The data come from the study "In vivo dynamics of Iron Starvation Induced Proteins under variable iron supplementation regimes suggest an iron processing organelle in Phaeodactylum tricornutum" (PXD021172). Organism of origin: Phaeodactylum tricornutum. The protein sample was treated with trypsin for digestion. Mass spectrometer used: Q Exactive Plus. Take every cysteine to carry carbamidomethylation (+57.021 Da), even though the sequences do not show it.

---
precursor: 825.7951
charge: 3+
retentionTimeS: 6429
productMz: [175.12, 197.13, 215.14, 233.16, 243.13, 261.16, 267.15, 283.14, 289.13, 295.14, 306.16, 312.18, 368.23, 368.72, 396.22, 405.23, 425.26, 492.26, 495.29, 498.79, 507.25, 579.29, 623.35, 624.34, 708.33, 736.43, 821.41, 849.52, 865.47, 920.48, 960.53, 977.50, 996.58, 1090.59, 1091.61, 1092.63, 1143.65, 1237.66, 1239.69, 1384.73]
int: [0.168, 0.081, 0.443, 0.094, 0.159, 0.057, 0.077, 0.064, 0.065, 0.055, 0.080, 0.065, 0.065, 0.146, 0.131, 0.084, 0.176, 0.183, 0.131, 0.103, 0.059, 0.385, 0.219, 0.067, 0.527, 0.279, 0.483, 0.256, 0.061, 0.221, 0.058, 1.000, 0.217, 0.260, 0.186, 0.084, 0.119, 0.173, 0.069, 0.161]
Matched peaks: 175.12 = y1, 215.14 = a2, 233.16 = internal LF-28, 243.13 = b2, 261.16 = internal LF, 267.15 = internal FF-28, 283.14 = internal PAGG, 289.13 = y2-17, 295.14 = internal FF, 306.16 = y2, 396.22 = internal PAGGL, 405.23 = y3, 492.26 = y4, 495.29 = internal PAGGLV, 507.25 = b6-18, 579.29 = y5, 708.33 = y6, 821.41 = y7, 865.47 = b9, 920.48 = y8, 977.50 = y9, 1090.59 = y10, 1237.66 = y11, 1384.73 = y12
Candidate peptides: {"EIPAGGLVQLLFFIGVLESSVMR": "secure, 99%"}
Modified residues: none
Molecular formula: C115H187N27O31S
Theoretical neutral mass: 2474.3607 Da
Precursor error: +1.1 ppm
Share of listed intensity explained: 70%
Backbone bonds with an ion: 14 of 22
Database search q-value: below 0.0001
Precursor neutral mass: 2474.363 Da